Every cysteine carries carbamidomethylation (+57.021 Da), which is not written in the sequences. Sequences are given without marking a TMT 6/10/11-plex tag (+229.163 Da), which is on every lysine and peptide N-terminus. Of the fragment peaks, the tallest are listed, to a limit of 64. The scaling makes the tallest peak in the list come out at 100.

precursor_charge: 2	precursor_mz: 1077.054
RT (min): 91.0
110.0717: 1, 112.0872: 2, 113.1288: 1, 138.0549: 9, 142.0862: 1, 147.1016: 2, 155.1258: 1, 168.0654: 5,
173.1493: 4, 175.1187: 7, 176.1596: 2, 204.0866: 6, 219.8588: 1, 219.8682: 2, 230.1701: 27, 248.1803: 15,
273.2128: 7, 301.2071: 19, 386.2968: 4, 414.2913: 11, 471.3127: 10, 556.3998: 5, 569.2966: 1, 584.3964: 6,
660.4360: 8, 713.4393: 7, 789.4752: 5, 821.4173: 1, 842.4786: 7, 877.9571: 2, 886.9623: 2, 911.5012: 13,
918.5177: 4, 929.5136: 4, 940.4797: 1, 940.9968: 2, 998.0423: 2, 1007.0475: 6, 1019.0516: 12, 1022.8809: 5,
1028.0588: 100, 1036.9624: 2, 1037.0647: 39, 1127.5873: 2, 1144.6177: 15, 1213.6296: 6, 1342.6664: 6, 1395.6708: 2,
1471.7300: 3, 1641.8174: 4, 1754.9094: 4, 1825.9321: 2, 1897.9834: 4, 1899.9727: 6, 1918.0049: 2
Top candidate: ALGLEES(ph)PEEEGKAR
Match confidence: 0.99
Modified residues: phosphorylation on S7; Intensity explained: 66%; Protein: Microtubule-associated protein 1A (Map1a, Q9QYR6); Protein's organism: Mus musculus; Neutral mass: 2152.093 Da
Annotated peaks: 1028.0588 [precursor-H3PO4++]; 230.1701 [intact tag]; 301.2071 [b1]; 1144.6177 [y8]; 911.5012 [b7-H3PO4]; 414.2913 [b2]; 471.3127 [b3]; 660.4360 [y4]; 175.1187 [y1]; 273.2128 [a1]; 842.4786 [b6]; 713.4393 [b5]; 584.3964 [b4]; 1213.6296 [y9-H3PO4]; 789.4752 [y5]; 556.3998 [a4]; 1641.8174 [y13-H3PO4]; 1754.9094 [y14-H3PO4]; 918.5177 [y6]; 386.2968 [a2]; 1471.7300 [y11-H3PO4]; 877.9571 [y14-H3PO4++]; 1127.5873 [y8-NH3]; 940.9968 [b14-H3PO4++]; 112.0872 [Imm-R-NH3]; 1395.6708 [b11-H3PO4]; 821.4173 [y13-H3PO4++]

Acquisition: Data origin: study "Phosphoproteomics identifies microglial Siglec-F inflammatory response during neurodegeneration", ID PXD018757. The biological source of the sample is Mus musculus. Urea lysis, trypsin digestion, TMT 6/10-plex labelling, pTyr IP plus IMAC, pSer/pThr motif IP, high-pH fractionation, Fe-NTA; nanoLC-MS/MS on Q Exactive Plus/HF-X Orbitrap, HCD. Cleaved with trypsin. Fragmented by HCD.